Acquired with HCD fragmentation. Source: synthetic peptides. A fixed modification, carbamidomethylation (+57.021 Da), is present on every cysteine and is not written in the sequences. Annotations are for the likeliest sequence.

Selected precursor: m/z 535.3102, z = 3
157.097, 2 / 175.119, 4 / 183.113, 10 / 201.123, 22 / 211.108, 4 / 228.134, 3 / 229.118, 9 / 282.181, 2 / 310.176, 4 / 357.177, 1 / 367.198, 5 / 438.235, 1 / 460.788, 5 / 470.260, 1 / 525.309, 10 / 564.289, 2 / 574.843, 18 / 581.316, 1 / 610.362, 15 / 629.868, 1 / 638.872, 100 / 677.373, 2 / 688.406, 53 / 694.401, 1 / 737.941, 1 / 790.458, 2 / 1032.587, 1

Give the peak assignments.
* 157.097 = int. VG
* 175.119 = y1
* 201.123 = a2
* 211.108 = b2-18
* 228.134 = int. VGA
* 229.118 = b2
* 310.176 = b3-18
* 357.177 = int. GAVE
* 367.198 = b4-18
* 438.235 = b5-18
* 460.788 = y7^2
* 525.309 = y8^2
* 564.289 = y4-17
* 574.843 = y9^2
* 581.316 = y4
* 610.362 = y10^2
* 629.868 = y11-18^2
* 638.872 = y11^2
* 677.373 = y5-17
* 688.406 = y12^2
* 694.401 = y5
* 737.941 = y13^2
* 790.458 = y6-17
* 1032.587 = y8-17

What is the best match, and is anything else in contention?
EVVGAVELLLSYRR
Match confidence: confident

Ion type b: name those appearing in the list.
b2.

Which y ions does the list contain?
y1, y4, y5, y7, y8, y9, y10, y11, y12 and y13.

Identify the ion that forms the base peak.
mz=638.872; ion=y11^2; description=the last 11 residues (GAVELLLSYRR), charge 2+

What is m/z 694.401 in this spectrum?
Peak m/z 694.401 -> y5: the last 5 residues (LSYRR), charge 1+.